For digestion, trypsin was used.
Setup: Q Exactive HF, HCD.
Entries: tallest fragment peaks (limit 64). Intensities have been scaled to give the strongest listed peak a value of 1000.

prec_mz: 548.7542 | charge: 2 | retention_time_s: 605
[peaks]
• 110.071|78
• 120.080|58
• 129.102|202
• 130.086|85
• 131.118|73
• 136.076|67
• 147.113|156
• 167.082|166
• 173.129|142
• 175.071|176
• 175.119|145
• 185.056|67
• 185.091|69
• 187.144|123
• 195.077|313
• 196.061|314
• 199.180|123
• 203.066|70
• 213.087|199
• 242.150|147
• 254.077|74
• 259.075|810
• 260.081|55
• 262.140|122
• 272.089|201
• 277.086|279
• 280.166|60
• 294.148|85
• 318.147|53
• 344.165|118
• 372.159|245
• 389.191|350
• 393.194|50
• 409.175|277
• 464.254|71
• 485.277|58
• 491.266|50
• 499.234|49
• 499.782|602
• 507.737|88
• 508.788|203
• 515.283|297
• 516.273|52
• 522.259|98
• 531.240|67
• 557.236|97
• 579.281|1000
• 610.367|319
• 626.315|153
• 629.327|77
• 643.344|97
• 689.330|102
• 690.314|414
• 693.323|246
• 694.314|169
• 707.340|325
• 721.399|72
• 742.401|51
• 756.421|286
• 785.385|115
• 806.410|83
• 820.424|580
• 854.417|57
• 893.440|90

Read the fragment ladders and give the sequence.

In neutral form, the 2+ precursor at m/z 548.7542 has a mass of 1095.494 Da.

y ladder from the C-terminus, baseline water + proton = 19.018:
y1 147.113: +128.095 = K
y2 262.140: +115.027 = D
y3 409.175: +147.035 = M(+15.99)
y4 522.259: +113.084 = L/I
y5 579.281: +57.022 = G
y6 707.340: +128.059 = Q
y7 820.424: +113.084 = L/I
Intact peptide (MH+) less the final y ion: 276.08 = possibly E + M(+15.99)

Together the steps give [276.08]LQGLM(ox)DK, with each open stretch written as its mass. Any L could be I.

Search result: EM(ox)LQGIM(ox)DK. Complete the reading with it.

Gap 276.08 -> EM(ox) (276.078)
The peptide's calculated mass is 1095.494 Da.

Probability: 0.99
Annotation:
  129.102 y1-H2O+
  130.086 y1-NH3+
  147.113 y1+
  213.087 b2-CH4SO+
  259.075 b2-H2O+
  262.140 y2+
  277.086 b2+
  318.147 internal GIM(ox)
  372.159 b3-H2O+
  409.175 y3+
  515.283 y5-CH4SO+
  522.259 y4+
  557.236 b5-H2O+
  579.281 y5+
  643.344 y6-CH4SO+
  689.330 y6-H2O+
  690.314 y6-NH3+
  707.340 y6+
  756.421 y7-CH4SO+
  820.424 y7+